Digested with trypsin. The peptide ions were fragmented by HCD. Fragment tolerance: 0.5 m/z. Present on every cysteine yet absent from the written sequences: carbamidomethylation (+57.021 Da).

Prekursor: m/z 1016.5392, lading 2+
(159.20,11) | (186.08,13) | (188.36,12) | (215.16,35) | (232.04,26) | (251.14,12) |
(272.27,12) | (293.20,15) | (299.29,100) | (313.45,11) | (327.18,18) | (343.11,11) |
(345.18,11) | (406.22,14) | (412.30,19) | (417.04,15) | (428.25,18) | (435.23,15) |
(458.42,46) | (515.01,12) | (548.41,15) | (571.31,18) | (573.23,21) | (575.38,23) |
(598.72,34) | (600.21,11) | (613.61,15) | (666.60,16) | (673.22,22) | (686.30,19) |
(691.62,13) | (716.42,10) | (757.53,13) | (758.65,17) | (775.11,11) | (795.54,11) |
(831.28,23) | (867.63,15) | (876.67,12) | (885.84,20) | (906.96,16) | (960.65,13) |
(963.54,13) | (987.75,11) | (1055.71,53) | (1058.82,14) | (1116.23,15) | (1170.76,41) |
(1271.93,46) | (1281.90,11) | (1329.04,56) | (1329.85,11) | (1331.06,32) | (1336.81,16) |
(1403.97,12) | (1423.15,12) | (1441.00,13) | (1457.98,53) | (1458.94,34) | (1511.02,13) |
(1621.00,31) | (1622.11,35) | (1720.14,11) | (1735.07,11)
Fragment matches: y2 +GR 232.04; y3 +L 345.18; y4 +L 458.42; y5 +D 573.23; y7 +AL 757.53; y8 +Q 885.84; y10 +GI 1055.71; y11 +N(deam) 1170.76; y12 +T 1271.93; y13 +G 1329.04; y14 +E 1457.98; y15 +Y 1621.00; b3 +IGQ 299.29; b4 +I 412.30; b5 +Y 575.38; y2-NH3 215.16; y3-H2O 327.18; y6 or b6-H2O 686.30; y8-H2O or y16^2 867.63; y13 iso1 1329.85; y14 iso1 1458.94; y15 iso1 1622.11
Match: IGQIYEGTN(deam)GIQALDLLGR
Assignment confidence: 0.99
Alternatives: none close
Explained intensity: 54%
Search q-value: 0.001
Protein match: 3-methylmercaptopropionyl-CoA dehydrogenase (DR_2361, Q9RRX1)
Residues: 438-456
Measured neutral mass: 2031.064 Da
Stretches of unproven order: I1-Q3, G10-I11, A13-L14, G18-R19